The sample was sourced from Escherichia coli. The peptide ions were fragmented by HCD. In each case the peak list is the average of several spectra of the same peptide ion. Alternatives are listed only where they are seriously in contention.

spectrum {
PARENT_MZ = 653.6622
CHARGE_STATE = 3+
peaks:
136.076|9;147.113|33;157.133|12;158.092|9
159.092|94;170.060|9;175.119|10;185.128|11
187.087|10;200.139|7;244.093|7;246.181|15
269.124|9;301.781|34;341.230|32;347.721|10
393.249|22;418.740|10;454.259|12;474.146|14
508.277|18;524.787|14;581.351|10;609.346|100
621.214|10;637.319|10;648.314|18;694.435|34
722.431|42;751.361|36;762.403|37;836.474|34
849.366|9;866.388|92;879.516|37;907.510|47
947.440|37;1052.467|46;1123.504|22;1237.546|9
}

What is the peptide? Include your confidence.
1. IARPGNINAWDNEDFVK	99%

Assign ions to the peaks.
* 147.113 = y1
* 157.133 = a2
* 159.092 = imm(W)
* 185.128 = b2
* 244.093 = int(NE)
* 246.181 = y2
* 269.124 = int(PGN)
* 341.230 = b3
* 393.249 = y3
* 418.740 = b8++
* 454.259 = b9++
* 474.146 = int(DNED)
* 508.277 = y4
* 581.351 = a6
* 609.346 = b6
* 637.319 = y5
* 694.435 = a7
* 722.431 = b7
* 751.361 = y6
* 836.474 = b8
* 849.366 = y7-NH3
* 866.388 = y7
* 879.516 = a9
* 907.510 = b9
* 1052.467 = y8
* 1123.504 = y9
* 1237.546 = y10

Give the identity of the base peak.
That peak, m/z 609.346, is b6: the first 6 residues (IARPGN), charge 1+.